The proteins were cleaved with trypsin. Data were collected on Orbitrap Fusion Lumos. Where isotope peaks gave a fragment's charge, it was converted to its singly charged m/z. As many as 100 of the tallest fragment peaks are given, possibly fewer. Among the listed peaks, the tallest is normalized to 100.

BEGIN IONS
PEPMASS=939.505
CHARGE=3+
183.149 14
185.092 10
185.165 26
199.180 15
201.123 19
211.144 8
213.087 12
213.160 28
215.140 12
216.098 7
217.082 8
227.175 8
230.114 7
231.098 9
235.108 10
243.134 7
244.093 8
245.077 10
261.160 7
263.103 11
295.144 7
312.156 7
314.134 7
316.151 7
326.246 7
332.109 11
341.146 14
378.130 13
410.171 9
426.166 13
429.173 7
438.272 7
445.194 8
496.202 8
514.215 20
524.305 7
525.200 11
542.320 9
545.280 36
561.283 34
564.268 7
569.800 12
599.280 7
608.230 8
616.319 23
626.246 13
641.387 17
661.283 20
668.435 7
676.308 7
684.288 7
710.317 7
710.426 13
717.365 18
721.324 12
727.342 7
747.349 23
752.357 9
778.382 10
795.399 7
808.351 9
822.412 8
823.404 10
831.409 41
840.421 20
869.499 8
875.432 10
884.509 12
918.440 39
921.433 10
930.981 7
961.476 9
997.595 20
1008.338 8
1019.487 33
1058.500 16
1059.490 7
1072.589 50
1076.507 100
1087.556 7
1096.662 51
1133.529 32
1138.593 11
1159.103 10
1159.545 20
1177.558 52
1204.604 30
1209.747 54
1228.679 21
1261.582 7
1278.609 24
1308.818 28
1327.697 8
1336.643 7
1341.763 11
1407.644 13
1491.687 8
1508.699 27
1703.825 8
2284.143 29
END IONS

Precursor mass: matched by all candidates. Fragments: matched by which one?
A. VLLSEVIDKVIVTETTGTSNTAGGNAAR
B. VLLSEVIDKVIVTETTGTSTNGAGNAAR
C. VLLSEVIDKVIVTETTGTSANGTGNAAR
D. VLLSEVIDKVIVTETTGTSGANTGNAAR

A
b and y ions with a match: 20 for A, 18 for B, 17 for C and 17 for D.

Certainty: 0.99
Peak identities: 185.165 a2 | 199.180 int(LL-CO) | 201.123 int(LS) | 213.087 int(TE-H2O) | 213.160 b2 | 216.098 int(NT) | 217.082 int(SE) | 227.175 int(LL) | 230.114 int(TAG) | 231.098 int(TE) | 316.151 int(SEV) | 326.246 b3 | 524.305 b5-H2O | 542.320 b5 | 545.280 y6 | 616.319 y7 | 641.387 b6 | 717.365 y8 | 831.409 y9 | 869.499 b8 | 918.440 y10 | 997.595 b9 | 1019.487 y11 | 1058.500 y12-H2O | 1059.490 y12-NH3 | 1076.507 y12 | 1096.662 b10 | 1159.545 y13-H2O | 1177.558 y13 | 1209.747 b11 | 1261.582 y14-NH3 | 1278.609 y14 | 1308.818 b12 | 1407.644 y15 | 1508.699 y16 | 1703.825 y18-NH3